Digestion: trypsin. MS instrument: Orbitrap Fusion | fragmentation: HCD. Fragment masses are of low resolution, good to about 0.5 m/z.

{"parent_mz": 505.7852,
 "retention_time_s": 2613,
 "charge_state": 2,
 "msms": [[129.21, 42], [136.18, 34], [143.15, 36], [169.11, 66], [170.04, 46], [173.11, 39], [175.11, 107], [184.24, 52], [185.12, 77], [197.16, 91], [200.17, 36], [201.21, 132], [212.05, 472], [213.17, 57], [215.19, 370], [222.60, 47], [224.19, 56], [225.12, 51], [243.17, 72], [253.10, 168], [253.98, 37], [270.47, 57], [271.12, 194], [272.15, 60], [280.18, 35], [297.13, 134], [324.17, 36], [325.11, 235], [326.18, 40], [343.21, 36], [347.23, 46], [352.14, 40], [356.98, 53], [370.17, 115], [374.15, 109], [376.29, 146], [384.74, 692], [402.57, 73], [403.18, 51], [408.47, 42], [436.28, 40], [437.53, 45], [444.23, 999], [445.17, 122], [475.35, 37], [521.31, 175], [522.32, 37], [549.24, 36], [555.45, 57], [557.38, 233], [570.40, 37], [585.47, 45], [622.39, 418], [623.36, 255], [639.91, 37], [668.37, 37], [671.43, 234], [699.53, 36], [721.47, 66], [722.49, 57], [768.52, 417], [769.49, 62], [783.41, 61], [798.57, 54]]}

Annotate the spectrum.
y1 175.11, y3 347.23, y4 444.23, y5 557.38, y6 671.43, y7 768.52, y7^2 384.74, b2 243.17, b4-18 436.28, b5-18 549.24, a2 215.19, y4 M+1 445.17, y7 M+1 769.49

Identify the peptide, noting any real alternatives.
ELPNIPATR [99%]

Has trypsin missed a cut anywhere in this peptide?
Zero missed sites.

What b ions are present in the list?
b2.

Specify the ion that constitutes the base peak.
What appears at m/z 444.23 is y4, namely the last 4 residues (PATR), charge 1+.